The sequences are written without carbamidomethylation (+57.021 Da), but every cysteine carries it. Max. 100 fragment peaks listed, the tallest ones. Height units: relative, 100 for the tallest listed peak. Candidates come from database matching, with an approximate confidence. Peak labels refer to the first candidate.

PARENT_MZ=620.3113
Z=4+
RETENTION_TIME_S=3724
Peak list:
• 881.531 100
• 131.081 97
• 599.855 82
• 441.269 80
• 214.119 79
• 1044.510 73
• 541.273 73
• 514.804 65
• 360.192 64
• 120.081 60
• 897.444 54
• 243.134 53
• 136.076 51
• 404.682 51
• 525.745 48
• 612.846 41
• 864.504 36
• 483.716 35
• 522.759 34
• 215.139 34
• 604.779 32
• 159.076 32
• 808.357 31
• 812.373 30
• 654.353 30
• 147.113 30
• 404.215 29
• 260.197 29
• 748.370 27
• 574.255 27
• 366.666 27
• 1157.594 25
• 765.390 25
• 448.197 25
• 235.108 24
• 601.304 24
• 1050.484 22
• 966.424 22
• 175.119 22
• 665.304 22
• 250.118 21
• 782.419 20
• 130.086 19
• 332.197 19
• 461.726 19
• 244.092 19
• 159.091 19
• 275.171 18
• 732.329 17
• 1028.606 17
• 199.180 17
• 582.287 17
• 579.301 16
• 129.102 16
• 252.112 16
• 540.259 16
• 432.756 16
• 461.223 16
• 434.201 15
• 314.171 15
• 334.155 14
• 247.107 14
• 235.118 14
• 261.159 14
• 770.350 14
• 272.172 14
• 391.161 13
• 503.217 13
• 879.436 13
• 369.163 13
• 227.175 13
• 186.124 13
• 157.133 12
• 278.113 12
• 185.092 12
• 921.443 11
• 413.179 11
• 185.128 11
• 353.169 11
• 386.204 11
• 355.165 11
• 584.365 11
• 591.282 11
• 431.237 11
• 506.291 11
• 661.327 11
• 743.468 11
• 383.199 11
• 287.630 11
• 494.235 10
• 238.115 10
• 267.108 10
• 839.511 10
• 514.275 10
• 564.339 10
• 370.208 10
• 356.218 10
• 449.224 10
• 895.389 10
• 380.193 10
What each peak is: 147.113 = y1 +K | 275.171 = y3 +GA | 404.215 = y4 +E | 541.273 = y5 +H | 654.353 = y6 +L | 782.419 = y7 +Q | 897.444 = y8 +D | 449.224 = y8++ | 1044.510 = y9 +F | 522.759 = y9++ | 1157.594 = y10 +L | 579.301 = y10++ | 159.076 = b2 +SA | 732.329 = b7 | 366.666 = b7++ | 895.389 = b8 +Y | 448.197 = b8++ | 966.424 = b9 +A | 483.716 = b9++ | 540.259 = b10++ +L | 604.779 = b11++ +E | 661.327 = b12++ +L | 129.102 = y1-H2O | 130.086 = y1-NH3 | 386.204 = y4-H2O | 765.390 = y7-NH3 | 383.199 = y7-NH3++ | 879.436 = y8-H2O | 131.081 = a2 | 314.171 = int ALE | 356.218 = int LEL | 380.193 = int LHE | 391.161 = int FDQ | 494.235 = int DQLH | 503.217 = int PHMH | 574.255 = int PHMHA | 120.081 = immonium F | 136.076 = immonium Y
Shortlist: {"SAPHMHAYALELLFDQLHEGAK": "confident"}
Modified residues: none; Error: -0.0 ppm; Matched intensity: 41%; Cleavages seen: 15 of 21; Protein match: Protein-L-isoaspartate(D-aspartate) O-methyltransferase (PCMT1, P22061); Position in protein: 60-81; Observed mass: 2477.216 Da; Order not shown by the fragments: S1-A2, P3-A7, G20-A21

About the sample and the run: Taxonomy: Homo sapiens. Sample details: clinical group: histologically normal; time: adult; material: monocytes; extract: basic reversed-phase peptide fractionation; method: basic reversed-phase fractionation, LTQ Orbitrap Elite; fraction: 03. Fragmentation type: HCD.